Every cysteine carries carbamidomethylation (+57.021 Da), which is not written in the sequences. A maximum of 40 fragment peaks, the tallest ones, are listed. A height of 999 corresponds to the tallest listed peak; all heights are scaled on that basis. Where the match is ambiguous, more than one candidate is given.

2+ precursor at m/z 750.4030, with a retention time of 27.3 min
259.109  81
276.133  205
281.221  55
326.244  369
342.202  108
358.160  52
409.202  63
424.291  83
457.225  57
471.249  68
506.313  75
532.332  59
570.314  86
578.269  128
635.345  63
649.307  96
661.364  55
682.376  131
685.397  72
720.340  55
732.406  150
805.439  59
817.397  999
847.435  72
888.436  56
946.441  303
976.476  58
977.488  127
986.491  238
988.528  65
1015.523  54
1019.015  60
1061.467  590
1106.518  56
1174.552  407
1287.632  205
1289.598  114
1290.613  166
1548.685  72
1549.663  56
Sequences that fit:
1. VLLLDEPAAGMNTR (90%)
PTMs: none
Molecular formula: C64H110N18O21S
Precursor error: +6.7 ppm
Intensity explained: 58%
Peak identities:
y5: 578.269
y6: 649.307
y7: 720.340
y8: 817.397
y8++: 409.202
y9: 946.441
y10: 1061.467
y11: 1174.552
y12: 1287.632
b3: 326.244
internal LLD: 342.202
internal LDE: 358.160

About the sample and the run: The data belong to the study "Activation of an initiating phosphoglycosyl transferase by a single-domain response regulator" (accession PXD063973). Sample source (organism): Myxococcus xanthus DK 1622. Sample conditions: strain: DK1622 background; material: cells. Peptides were produced with trypsin as the protease. Instrument = Orbitrap Exploris 480; fragmentation = HCD.